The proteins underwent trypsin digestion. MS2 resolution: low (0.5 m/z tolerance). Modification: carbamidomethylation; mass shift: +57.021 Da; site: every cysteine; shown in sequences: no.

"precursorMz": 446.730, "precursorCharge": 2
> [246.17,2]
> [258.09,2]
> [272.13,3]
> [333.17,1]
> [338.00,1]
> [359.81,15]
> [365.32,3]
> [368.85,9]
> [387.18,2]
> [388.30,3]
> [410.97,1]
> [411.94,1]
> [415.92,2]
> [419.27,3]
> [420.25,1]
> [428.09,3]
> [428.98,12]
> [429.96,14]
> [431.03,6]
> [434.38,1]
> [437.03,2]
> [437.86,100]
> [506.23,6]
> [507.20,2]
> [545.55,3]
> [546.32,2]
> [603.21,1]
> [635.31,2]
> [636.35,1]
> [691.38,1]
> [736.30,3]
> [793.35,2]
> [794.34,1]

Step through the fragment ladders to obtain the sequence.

The precursor ion at m/z 446.730 carries charge 2+, so its neutral mass is 891.445 Da.

Here is the y series, read from the C-terminus and starting from water plus a proton (19.018):
y2 272.13: +253.11 = a gap, perhaps P + R
y3 419.27: +147.14 = F
y4 506.23: +86.96 = S
y5 635.31: +129.08 = E
y6 736.30: +100.99 = T
y7 793.35: +57.05 = G
The whole peptide (MH+) lies 99.10 above the last y ion, matching V

Combined: VGTESF{253.11}. These steps give only the mass of each gap.

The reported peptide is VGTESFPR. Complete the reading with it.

253.11 Da is PR, whose residues add up to 253.154.
Its calculated mass is 891.445 Da, and the precursor gives 891.445.

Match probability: 99%
Marked peaks:
mz,ion
272.13,y2
359.81,y6-H2O(2+)
368.85,y6(2+)
387.18,b4
388.30,y7-H2O(2+)
419.27,y3
420.25,y3 13C
437.86,prec-H2O(2+)
506.23,y4
507.20,y4 13C
635.31,y5
636.35,y5 13C
736.30,y6
793.35,y7
794.34,y7 13C